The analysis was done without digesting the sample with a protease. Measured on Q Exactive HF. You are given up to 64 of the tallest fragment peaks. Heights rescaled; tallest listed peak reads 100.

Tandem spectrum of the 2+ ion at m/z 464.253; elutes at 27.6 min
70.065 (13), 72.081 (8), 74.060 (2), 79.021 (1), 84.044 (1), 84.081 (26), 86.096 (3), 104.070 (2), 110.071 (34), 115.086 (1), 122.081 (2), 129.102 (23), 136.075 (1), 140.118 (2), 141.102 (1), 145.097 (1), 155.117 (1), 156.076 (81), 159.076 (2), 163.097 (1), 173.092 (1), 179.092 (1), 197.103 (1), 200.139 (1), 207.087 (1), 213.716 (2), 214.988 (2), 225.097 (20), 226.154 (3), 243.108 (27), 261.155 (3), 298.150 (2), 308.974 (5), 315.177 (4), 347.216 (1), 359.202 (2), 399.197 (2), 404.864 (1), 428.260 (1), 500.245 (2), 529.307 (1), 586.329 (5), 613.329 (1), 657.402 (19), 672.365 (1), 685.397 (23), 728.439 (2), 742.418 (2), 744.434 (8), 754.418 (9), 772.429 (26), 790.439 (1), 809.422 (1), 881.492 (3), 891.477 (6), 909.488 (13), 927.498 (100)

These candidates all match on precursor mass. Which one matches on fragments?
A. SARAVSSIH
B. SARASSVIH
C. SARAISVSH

Candidate C.

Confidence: high, 90%
Other candidates: SARIASVSH (very low, 5%)
Assignments (best match):
72.081,imm. V
86.096,imm. L/I
110.071,imm. H
156.076,y1
159.076,b2
225.097,y2-H2O
243.108,y2
298.150,b3-NH3
315.177,b3
428.260,internal RAIS
586.329,b6
613.329,y6
657.402,a7
685.397,b7
744.434,a8
754.418,b8-H2O
772.429,b8
927.498,precursor